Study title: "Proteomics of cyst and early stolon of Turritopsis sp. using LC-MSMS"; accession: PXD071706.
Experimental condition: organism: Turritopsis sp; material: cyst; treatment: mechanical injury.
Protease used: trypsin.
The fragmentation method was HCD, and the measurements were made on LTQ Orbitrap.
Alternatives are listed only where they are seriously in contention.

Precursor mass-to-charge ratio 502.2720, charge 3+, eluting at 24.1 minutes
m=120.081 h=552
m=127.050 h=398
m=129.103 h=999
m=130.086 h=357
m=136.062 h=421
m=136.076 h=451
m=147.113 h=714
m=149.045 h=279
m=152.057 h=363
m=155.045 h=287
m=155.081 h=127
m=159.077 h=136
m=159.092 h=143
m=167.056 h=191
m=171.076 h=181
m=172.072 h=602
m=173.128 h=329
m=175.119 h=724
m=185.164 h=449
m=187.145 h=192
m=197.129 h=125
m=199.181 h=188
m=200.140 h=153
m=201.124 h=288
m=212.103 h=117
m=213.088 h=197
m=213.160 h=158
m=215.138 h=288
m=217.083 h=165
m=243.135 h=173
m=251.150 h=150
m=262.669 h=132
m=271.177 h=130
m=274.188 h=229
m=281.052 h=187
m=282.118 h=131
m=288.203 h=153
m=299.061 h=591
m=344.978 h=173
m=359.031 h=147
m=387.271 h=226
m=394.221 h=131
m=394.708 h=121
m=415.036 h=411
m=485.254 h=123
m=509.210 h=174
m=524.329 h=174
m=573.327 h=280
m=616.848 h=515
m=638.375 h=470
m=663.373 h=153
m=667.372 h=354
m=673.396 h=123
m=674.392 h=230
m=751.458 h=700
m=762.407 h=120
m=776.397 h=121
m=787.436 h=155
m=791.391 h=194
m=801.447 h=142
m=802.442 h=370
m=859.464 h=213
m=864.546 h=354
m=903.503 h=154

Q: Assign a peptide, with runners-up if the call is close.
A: GNTSGSHIINHLVR, probability 99%

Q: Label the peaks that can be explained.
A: 155.045 is b2-NH3+ | 172.072 is b2+ | 175.119 is y1+ | 262.669 is y4++ | 274.188 is y2+ | 282.118 is int GSH | 387.271 is y3+ | 524.329 is y4+ | 573.327 is y10++ | 616.848 is y11++ | 638.375 is y5+ | 667.372 is y12++ | 751.458 is y6+ | 864.546 is y7+

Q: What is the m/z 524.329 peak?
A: m/z 524.329 is labelled y4+, which refers to the last 4 residues (HLVR), charge 1+.